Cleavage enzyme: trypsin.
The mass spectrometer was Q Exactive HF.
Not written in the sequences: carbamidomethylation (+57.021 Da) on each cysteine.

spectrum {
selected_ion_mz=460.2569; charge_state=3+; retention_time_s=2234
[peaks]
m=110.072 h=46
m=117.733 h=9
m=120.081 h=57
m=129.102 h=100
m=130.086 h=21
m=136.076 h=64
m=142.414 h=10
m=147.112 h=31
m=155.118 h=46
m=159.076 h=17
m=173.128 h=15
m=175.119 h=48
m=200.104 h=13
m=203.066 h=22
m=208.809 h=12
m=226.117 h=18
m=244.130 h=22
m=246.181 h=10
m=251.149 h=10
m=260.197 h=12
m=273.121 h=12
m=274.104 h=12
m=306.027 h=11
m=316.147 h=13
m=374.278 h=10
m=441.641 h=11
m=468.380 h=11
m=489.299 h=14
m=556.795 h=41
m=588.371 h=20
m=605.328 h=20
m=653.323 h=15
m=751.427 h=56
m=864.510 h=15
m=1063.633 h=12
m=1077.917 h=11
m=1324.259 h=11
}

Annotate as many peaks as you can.
147.112 y(1)+, 246.181 y(2)+, 374.278 y(3)+, 489.299 y(4)+, 588.371 y(5)+, 751.427 y(6)+, 864.510 y(7)+, 1063.633 y(9)+, 316.147 b(3)+, 129.102 y(1)-H2O+, 130.086 y(1)-NH3+, 173.128 a(2)+, 274.104 int(SDA), 136.076 Imm-Y

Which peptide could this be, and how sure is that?
- LSDAQIYVDKVK | confident, 99%

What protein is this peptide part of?
Interferon-induced protein with tetratricopeptide repeats 3 (IFIT3, O14879), residues 110 to 121.

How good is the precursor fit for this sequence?
Compared with the calculated m/z (460.2574), the error amounts to -1.1 ppm.